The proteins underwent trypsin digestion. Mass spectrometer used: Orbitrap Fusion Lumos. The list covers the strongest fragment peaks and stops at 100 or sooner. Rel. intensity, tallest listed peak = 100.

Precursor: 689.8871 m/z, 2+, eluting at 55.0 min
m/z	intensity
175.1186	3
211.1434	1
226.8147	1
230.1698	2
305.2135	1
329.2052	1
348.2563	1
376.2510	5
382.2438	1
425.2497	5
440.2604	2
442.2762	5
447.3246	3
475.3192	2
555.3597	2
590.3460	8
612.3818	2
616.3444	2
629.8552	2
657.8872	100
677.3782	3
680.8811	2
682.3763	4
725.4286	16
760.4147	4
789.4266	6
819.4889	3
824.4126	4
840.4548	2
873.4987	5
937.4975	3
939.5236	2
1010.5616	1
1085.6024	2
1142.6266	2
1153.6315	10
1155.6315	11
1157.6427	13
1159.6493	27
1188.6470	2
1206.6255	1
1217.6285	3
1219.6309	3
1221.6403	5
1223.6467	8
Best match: [+304.2071]-AVDSM[+15.9949]IPIGR
Confidence in the match: 99%
PTMs: a TMTpro tag on the N-terminus and oxidation on M5; Molecular formula: C53[13C]7H104N14[15N]2O18S; Calculated mass: 1377.7611 Da; Share of listed intensity explained: 62%; Bond coverage: 7 of 9; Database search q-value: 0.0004; Order not shown by the fragments: P7-G9
What each peak is: 175.1186 is y1; 305.2135 is tag ion; 348.2563 is a1; 376.2510 is b1; 425.2497 is y4-NH3; 442.2762 is y4; 447.3246 is a2; 475.3192 is b2; 555.3597 is y5; 590.3460 is b3; 657.8872 is prec-CH4SO 2+; 677.3782 is b4; 680.8811 is prec-H2O 2+; 725.4286 is y7-CH4SO; 760.4147 is b5-CH4SO; 789.4266 is y7; 824.4126 is b5; 840.4548 is y8-CH4SO; 873.4987 is b6-CH4SO; 937.4975 is b6; 939.5236 is y9-CH4SO